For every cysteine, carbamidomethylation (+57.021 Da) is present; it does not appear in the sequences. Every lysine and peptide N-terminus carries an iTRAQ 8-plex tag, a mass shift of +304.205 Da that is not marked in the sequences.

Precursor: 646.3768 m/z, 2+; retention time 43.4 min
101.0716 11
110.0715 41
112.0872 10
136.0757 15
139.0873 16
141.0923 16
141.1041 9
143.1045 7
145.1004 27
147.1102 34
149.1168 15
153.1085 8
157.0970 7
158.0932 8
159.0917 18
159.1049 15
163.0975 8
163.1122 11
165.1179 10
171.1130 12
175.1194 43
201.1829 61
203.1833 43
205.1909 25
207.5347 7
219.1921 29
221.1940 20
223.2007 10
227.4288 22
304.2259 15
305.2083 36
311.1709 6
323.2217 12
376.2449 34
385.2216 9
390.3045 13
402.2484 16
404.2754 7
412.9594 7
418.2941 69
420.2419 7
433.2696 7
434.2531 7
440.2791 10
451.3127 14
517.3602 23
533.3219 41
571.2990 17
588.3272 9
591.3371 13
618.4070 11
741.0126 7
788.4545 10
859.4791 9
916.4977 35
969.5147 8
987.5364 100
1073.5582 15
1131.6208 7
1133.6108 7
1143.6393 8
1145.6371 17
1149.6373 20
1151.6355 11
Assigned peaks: y1 = 175.1194; y4 = 402.2484; y5 = 588.3272; y7 = 788.4545; y8 = 859.4791; y9 = 916.4977; b1 = 376.2449; b2 = 433.2696; b4 = 591.3371; y1-NH3 = 158.0932; y4-NH3 = 385.2216; y5-NH3 = 571.2990; immonium R-NH3 = 112.0872; immonium W = 159.0917
Candidates:
* AGASLWGGLR (confidence 99%)
Formula: C51[13C]7H94N17[15N]O15 | Backbone bonds with an ion: 7 of 9 | Protein match: Integrin subunit alpha 5 (ITGA5, A0A8C2S177) | Taxon: Capra hircus | Order not shown by the fragments: G7-L9

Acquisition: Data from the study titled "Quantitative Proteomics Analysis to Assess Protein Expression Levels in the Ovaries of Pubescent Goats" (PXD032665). The sample under study is from Capra hircus. Cleaved with trypsin. Instrument used: Q Exactive HF.